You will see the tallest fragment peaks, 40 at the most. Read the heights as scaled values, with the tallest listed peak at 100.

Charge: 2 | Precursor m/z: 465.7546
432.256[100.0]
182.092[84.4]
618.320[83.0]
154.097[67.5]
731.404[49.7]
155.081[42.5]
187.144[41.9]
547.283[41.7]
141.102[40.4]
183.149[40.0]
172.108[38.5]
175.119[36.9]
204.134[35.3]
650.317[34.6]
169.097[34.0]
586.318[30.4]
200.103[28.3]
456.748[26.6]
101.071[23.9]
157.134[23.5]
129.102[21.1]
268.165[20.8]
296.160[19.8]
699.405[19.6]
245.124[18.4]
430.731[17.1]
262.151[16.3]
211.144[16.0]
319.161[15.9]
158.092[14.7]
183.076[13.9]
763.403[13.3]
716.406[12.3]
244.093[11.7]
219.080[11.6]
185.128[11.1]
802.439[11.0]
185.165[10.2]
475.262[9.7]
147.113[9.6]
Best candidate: QAIADGLSR
Certainty: 0.99
Modifications: none
Formula: C38H67N13O14
Calculated mass: 929.4930 Da
Share of listed intensity explained: 55%
Bond coverage: 7 of 8
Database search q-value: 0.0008
Neutral mass: 929.495 Da
Stretches of unproven order: G6-L7
Peaks accounted for: 175.119: y1, 262.151: y2, 432.256: y4, 547.283: y5, 618.320: y6, 731.404: y7, 802.439: y8, 200.103: b2, 158.092: y1-NH3, 245.124: y2-NH3, 182.092: b2-H2O, 183.076: b2-NH3, 296.160: b3-NH3, 101.071: a1, 172.108: a2, 456.748: precursor-H2O++, 157.134: int(AI-CO), 185.128: int(AI), 244.093: int(ADG)

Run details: Taxon: Synechococcus elongatus PCC 7942 = FACHB-805. The sample: strain: PCC 7942; material: isolated thylakoid membranes; genotype: wild type; medium: BG11; treatment: growth light (40 µmol photons m-2 s-1); time: 14 days. Cleaved with trypsin. Acquisition instrument: Q Exactive.